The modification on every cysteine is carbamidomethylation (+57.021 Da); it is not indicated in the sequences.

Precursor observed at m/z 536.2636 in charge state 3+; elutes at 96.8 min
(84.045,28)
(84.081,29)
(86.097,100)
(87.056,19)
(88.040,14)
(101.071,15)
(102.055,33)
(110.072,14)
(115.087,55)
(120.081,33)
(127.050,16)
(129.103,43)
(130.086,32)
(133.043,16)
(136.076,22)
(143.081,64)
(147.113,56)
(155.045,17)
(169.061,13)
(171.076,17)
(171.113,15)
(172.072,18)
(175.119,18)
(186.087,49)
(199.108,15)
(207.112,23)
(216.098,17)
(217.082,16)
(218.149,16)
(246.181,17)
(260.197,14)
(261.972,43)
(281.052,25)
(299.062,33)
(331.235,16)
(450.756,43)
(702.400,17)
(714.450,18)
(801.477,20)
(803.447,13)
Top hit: ANITTEDVEMAEKR
Certainty: uncertain
Precursor neutral mass: 1605.769 Da
Assigned peaks: imm. L/I 86.097, b2 186.087, imm. E 102.055, imm. K-NH3 84.081, imm. E-H2O 84.045, imm. N 87.056, y1 175.119, imm. D 88.040, b2-NH3 169.061

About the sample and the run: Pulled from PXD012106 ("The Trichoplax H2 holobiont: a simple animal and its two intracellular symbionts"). Sample: Trichoplax sp. H2. The peptides come from proteins digested with trypsin. Recorded with HCD fragmentation (instrument: Q Exactive).